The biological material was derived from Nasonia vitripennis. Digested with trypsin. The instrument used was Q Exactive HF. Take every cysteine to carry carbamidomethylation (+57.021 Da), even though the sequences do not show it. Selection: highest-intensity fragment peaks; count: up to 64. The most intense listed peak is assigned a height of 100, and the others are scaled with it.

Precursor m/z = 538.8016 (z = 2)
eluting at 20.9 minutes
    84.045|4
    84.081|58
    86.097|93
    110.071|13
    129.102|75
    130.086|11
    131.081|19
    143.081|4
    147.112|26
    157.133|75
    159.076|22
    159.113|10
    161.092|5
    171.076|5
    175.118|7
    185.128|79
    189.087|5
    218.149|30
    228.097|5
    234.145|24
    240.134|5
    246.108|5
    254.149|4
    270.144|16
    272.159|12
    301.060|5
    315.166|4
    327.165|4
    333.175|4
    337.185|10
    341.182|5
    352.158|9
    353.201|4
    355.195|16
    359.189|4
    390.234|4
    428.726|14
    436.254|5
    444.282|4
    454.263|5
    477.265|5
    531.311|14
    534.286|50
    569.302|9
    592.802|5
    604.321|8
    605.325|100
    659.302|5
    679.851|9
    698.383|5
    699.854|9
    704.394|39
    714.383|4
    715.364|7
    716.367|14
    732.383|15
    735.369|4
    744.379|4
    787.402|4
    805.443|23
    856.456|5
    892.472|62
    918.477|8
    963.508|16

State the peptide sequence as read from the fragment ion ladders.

For precursor m/z 538.8016 and charge 2+: neutral mass 1075.589 Da.

y series, C-terminal residue first, counted from water plus a proton (19.018):
y1 147.112: +128.094 = K
y2 234.145: +87.033 = S
y? 390.234: +156.089 = maybe R, or G + V; order not shown
y? 477.265: +87.031 = S
y? 534.286: +57.021 = G
y? 605.325: +71.039 = A
y? 704.394: +99.069 = V
y? 805.443: +101.049 = T
y? 892.472: +87.029 = S
y? 963.508: +71.036 = A
Subtracting the last y ion from MH+: 113.09 = L/I

b-ion series, N-terminus onward, starting at 1.007 (a proton):
b2 185.128: +184.121 = maybe A + L/I; order not shown
b3 272.159: +87.031 = S

Partial sequence: LASTVAGS{156.089}SK. Each L may be isoleucine.

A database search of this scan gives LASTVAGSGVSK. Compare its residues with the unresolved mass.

156.089: GV, 156.090 by calculation
The whole peptide comes to 1075.587 Da, against 1075.589 measured.

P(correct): 99%
Ion assignments:
84.081,K-NH3 immonium
86.097,L/I immonium
129.102,y(1)-H2O
130.086,y(1)-NH3
131.081,internal AS-CO
147.112,y(1)
157.133,a(2)
159.076,internal AS
161.092,internal ST-CO
171.076,internal ST-H2O
185.128,b(2)
189.087,internal ST
234.145,y(2)
254.149,b(3)-H2O
272.159,b(3)
355.195,b(4)-H2O
359.189,internal ASTV
390.234,y(4)
454.263,b(5)-H2O
477.265,y(5)
534.286,y(6)
605.325,y(7)
704.394,y(8)
805.443,y(9)
892.472,y(10)
963.508,y(11)
Probably co-isolated: KEGTQDKIFHVDAK (3+), giving y(2) 218.149, b(3) 315.166, y(3) 333.175, y(5) 569.302, b(6) 659.302, y(6) 716.367